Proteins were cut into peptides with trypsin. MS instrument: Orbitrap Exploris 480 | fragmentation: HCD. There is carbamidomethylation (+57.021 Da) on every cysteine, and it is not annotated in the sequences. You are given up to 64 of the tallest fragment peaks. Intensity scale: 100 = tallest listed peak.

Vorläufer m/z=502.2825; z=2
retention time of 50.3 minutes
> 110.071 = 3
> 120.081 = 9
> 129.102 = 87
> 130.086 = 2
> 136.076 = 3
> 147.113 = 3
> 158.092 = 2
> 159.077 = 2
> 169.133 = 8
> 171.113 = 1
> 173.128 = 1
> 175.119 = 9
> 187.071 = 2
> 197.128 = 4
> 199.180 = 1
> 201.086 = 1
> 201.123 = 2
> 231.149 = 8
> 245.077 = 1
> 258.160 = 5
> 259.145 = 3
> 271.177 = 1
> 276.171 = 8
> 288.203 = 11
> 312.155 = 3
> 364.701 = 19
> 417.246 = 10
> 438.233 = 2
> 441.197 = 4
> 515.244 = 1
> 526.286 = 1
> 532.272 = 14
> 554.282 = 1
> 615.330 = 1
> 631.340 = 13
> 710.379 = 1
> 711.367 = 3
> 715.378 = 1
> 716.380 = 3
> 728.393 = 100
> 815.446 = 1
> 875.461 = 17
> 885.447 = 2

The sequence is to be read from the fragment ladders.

Precursor record: m/z 502.2825 | charge 2+ | neutral mass 1002.550 Da.

y series | from C-terminus | start H2O + H+ (19.018):
y1 175.119: +156.101 = R
y2 288.203: +113.084 = L/I
y3 417.246: +129.043 = E
y4 532.272: +115.026 = D
y5 631.340: +99.068 = V
y6 728.393: +97.053 = P
y7 875.461: +147.068 = F
MH+ - last y ion: 128.10 = K

The peptide assignment is KFPVDELR, for which the calculated mass is 1002.550 Da. Telling L from I takes more than these masses.

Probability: 99%
Peak labels:
mz,ion
120.081,Imm-F
158.092,y1-17
169.133,int. PV-28
175.119,y1
197.128,int. PV
245.077,int. DE
258.160,b2-18
259.145,b2-17
271.177,y2-17
276.171,b2
288.203,y2
312.155,int. PVD
364.701,y6^2+
417.246,y3
438.233,y7^2+
441.197,int. PVDE
515.244,y4-17
532.272,y4
554.282,int. PVDEL
631.340,y5
710.379,y6-18
711.367,y6-17
728.393,y6
875.461,y7